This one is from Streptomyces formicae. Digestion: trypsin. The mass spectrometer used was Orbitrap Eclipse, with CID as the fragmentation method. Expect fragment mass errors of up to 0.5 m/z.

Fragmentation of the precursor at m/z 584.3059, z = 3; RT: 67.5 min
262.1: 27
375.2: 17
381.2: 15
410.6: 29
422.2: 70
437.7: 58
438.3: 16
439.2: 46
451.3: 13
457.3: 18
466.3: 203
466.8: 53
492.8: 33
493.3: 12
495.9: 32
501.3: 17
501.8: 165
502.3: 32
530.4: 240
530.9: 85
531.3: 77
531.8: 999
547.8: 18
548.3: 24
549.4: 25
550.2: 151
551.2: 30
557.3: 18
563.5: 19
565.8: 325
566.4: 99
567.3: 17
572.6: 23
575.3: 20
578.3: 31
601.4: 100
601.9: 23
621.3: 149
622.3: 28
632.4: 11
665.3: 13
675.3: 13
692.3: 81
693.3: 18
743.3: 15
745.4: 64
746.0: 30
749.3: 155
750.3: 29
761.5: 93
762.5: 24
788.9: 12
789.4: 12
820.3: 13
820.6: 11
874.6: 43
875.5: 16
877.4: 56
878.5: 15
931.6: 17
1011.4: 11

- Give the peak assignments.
  262.1 (y2 +SR); 422.2 (y3 +C[+57.0215]); 550.2 (y4 +Q); 621.3 (y5 +A); 692.3 (y6 +A); 749.3 (y7 +G); 410.6 (y8 2+ +A); 877.4 (y9 +G); 439.2 (y9 2+); 495.9 (y10 2+ +I); 761.5 (b4); 874.6 (b5 +I); 466.3 (b6 2+ +G); 501.8 (b7 2+ +A); 530.4 (b8 2+ +G); 565.8 (b9 2+ +A); 601.4 (b10 2+ +A); 745.4 (b12 2+ +QC[+57.0215]); 492.8 (b7-H2O 2+); 578.3 (parent-H2O 3+); 551.2 (y4 isotope); 622.3 (y5 isotope); 693.3 (y6 isotope); 750.3 (y7 isotope); 762.5 (b4 isotope); 875.5 (b5 isotope); 878.5 (y9 isotope)

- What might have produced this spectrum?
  {"[+304.2071]-DVLEIGAGAAQC[+57.0215]SR": "very high"}

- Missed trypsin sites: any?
  No missed sites.

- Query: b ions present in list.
  b4, b5, b6, b7, b8, b9, b10 and b12.

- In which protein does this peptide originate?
  SAM-dependent methyltransferase (KY5_1953, A0A291Q5F5), residues 78 to 91.